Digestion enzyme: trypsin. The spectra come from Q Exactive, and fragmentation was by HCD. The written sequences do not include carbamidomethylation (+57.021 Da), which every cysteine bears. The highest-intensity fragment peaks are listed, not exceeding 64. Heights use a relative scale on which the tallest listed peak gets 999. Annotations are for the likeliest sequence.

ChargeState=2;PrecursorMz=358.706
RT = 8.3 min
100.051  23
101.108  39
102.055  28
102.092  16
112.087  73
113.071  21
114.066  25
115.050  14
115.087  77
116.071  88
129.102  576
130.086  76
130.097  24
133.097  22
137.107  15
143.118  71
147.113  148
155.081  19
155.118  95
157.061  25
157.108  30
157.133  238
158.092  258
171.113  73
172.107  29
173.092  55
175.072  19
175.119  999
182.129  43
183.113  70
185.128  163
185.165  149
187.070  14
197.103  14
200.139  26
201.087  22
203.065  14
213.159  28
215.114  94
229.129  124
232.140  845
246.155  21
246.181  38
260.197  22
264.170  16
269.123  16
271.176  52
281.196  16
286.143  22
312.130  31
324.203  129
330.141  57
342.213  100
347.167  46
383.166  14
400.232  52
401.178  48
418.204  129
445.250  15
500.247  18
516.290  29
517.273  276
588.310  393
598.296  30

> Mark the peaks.
* 175.119 = y(1)
* 232.140 = y(2)
* 588.310 = y(6)
* 517.273 = y(5)
* 158.092 = y(1)-NH3
* 418.204 = y(4)
* 215.114 = y(2)-NH3
* 112.087 = immonium R-NH3
* 171.113 = AV internal
* 143.118 = AV-CO internal
* 183.113 = b(2)-NH3
* 330.141 = y(3)-NH3
* 401.178 = y(4)-NH3
* 347.167 = y(3)
* 182.129 = b(2)-H2O
* 101.108 = a(1)
* 157.108 = y(1)-H2O
* 200.139 = b(2)
* 286.143 = y(6)-NH3++
* 500.247 = y(5)-NH3
* 281.196 = b(3)-H2O
* 187.070 = AD internal

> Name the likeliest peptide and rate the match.
* KAVADGR (0.99)

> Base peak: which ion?
m/z 175.119 is y(1): the last residue (R), charge 1+.

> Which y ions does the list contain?
y1, y2, y3, y4, y5 and y6.